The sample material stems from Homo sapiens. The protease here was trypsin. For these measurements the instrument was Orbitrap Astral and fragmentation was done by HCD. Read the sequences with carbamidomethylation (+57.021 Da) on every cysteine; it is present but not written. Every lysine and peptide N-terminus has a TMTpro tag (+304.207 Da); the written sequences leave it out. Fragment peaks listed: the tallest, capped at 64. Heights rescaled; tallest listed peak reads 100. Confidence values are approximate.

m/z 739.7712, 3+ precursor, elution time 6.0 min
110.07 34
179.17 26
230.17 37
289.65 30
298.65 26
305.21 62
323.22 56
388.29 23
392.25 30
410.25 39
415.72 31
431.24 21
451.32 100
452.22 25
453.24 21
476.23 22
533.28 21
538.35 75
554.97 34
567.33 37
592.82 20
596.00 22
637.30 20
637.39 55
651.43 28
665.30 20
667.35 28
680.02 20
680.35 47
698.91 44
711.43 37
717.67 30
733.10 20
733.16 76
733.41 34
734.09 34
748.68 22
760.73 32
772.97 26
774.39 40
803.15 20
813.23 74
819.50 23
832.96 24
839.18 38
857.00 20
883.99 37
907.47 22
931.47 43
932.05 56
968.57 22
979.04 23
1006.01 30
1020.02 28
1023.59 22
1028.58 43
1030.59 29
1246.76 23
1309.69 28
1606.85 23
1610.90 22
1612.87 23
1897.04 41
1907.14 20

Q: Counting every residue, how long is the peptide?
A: 15 residues.

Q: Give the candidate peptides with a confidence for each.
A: {"SLGTRPPHVFAIADK": "very strong, 99%"}

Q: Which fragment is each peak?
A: imm. H at 110.07; cleaved tag at 305.21; b5++ at 410.25; y1 at 451.32; b8-NH3++ at 567.33; b10++ at 698.91; prec-NH3+++ at 734.09; b5 at 819.50; y13++ at 857.00; b14++ at 883.99; y6 at 968.57

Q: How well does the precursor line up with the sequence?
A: The calculated m/z comes out at 739.7715, for an error of -0.4 ppm.

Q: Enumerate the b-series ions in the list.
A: b5, b10 and b14.

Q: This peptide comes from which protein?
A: Unconventional myosin-VI (MYO6, Q9UM54), residues 119 to 133.

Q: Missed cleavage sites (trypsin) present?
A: None were missed.